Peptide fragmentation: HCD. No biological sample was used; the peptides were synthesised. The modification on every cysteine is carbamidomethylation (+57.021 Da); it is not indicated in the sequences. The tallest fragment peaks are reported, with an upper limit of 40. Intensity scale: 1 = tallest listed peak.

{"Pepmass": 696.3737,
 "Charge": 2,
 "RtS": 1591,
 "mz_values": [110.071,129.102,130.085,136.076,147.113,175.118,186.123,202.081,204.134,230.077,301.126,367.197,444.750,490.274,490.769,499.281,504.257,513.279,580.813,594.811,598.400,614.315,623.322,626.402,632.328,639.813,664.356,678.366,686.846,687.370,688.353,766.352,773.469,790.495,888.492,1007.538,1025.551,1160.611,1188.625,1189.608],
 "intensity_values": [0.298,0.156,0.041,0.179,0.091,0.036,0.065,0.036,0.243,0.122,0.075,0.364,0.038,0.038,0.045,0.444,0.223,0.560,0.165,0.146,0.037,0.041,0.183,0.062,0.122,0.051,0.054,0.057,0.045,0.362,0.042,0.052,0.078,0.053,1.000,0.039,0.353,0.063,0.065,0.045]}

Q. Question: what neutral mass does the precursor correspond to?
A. It is 1390.733 Da, since (m/z − 1.00728) × 2 gives that value.

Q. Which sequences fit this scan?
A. VGTRLVFDHYGK (confident)

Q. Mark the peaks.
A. immonium H 110.071; a2 129.102; y1-NH3 130.085; immonium Y 136.076; y1 147.113; y2-H2O 186.123; y2 204.134; y3 367.197; b8²⁺ 444.750; y4 504.257; b9²⁺ 513.279; b10²⁺ 594.811; a6 598.400; b11-H2O²⁺ 614.315; b11²⁺ 623.322; b6 626.402; p-H2O²⁺ 687.370; y6 766.352; b7 773.469; b8 888.492; b9-H2O 1007.538; b9 1025.551; b10 1188.625

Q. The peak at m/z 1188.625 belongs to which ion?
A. m/z 1188.625 is assigned as b10, that is, the first 10 residues (VGTRLVFDHY), charge 1+.

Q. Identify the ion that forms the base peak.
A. m/z 888.492 corresponds to b8, i.e. the first 8 residues (VGTRLVFD), charge 1+.